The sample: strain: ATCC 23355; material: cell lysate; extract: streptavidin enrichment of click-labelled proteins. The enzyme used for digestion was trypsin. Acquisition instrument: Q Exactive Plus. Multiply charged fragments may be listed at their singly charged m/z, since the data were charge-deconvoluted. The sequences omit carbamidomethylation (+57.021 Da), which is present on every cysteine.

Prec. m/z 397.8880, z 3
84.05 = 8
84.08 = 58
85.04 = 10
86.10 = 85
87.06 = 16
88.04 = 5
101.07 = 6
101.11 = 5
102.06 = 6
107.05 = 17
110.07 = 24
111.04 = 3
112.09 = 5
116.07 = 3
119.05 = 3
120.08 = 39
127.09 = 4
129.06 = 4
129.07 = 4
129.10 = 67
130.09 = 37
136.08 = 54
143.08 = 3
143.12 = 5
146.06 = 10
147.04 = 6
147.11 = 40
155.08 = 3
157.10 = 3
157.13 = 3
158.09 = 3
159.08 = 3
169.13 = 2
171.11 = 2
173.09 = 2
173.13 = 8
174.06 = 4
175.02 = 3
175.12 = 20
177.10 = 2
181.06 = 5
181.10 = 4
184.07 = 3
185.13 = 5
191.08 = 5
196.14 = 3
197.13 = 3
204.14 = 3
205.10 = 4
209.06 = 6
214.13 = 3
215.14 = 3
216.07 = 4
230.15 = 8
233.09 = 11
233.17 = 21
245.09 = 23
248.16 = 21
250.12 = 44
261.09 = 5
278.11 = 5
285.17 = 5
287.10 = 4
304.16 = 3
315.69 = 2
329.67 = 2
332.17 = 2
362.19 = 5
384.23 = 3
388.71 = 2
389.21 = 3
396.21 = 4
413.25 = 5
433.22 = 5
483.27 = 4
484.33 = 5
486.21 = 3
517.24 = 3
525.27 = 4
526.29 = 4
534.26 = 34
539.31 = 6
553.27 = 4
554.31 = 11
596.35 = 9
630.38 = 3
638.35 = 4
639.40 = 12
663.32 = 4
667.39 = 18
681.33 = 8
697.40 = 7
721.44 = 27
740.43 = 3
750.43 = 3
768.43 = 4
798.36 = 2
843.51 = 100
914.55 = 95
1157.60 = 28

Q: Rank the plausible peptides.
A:
* NYAGRPTALTK | 99%

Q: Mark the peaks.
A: y_1 147.11, y_2 248.16, y_6 630.38, y_6(2+) 315.69, y_8 843.51, y_9 914.55, y_10(2+) 539.31, b_2 278.11, y_1-18 129.10, y_1-17 130.09, y_2-18 230.15, y_2-17(2+) 116.07, y_8-18(2+) 413.25, b_2-17 261.09, a_1 87.06, a_2 250.12, internal AG-28 101.07, internal AG 129.07, internal TA-18 155.08, internal AL-28 157.13, internal TA 173.09, internal AL 185.13, internal LT-18 197.13, internal GR 214.13, internal LT 215.14, internal AGR 285.17, imm K-17 84.08, imm L/I 86.10, imm K 101.11, imm R-17 112.09, imm Y 136.08

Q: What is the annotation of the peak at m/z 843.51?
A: m/z 843.51 represents y_8, namely the last 8 residues (GRPTALTK), charge 1+.

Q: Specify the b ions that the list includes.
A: b2.

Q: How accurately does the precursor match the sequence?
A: The m/z calculates to 397.8875, so the error is +1.2 ppm.

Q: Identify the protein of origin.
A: Tryptophan synthase beta chain (trpB, A0AB37VIP6), residues 51 to 61; it is shared, with other genes numbering 1.